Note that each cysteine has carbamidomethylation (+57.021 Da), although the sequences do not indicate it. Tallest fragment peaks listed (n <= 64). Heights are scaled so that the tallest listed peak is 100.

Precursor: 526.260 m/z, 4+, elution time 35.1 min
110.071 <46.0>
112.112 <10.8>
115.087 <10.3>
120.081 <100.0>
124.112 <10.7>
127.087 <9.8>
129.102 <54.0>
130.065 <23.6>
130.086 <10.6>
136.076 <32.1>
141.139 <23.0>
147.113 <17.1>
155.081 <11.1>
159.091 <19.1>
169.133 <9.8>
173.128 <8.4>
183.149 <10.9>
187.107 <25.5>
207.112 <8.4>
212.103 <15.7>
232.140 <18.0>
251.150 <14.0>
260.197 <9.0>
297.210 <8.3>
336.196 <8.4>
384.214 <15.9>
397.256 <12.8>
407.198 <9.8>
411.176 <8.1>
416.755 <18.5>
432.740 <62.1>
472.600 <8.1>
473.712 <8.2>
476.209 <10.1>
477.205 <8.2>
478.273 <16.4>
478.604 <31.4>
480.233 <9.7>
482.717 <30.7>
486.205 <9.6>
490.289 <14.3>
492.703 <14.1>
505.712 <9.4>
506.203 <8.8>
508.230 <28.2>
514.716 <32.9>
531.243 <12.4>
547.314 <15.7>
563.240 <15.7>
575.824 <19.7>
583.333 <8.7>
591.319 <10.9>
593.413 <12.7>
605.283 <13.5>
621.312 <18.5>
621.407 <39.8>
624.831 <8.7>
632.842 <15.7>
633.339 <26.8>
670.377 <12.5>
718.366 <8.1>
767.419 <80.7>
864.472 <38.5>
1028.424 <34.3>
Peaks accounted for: [(110.071, "imm(H)"), (129.102, "y1-H2O"), (130.086, "y1-NH3"), (147.113, "y1"), (159.091, "imm(W)"), (260.197, "y2"), (384.214, "y6++"), (397.256, "y3"), (411.176, "internal-SWH"), (432.740, "y7++"), (477.205, "b8-H2O++"), (486.205, "b8++"), (505.712, "b9-H2O++"), (506.203, "b9-NH3++"), (508.230, "internal-PSWH"), (514.716, "b9++"), (563.240, "b10++"), (583.333, "y4"), (605.283, "internal-PPSWH"), (621.312, "internal-PSWHI"), (718.366, "internal-PPSWHI"), (767.419, "y6"), (864.472, "y7"), (1028.424, "b9")]
Suggested sequence: M(ox)GNLHTWDGPLPPSWHIK
Confidence: 99%
PTMs: oxidation on M1
Molecular formula: C97H140N26O25S
Explained intensity: 45%
Bond coverage: 9 of 17
Protein: Alpha-N-acetylglucosaminidase (NAGLU, P54802)
Taxon: Homo sapiens
Observed mass: 2101.011 Da

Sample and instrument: Sample origin: Homo sapiens. The sample: material: urine; clinical group: healthy; extract: protein fraction (ultrafiltration retentate, digested); fraction: fraction 7-9; method: LC-MS/MS, Q Exactive. Fragment ions were generated by HCD.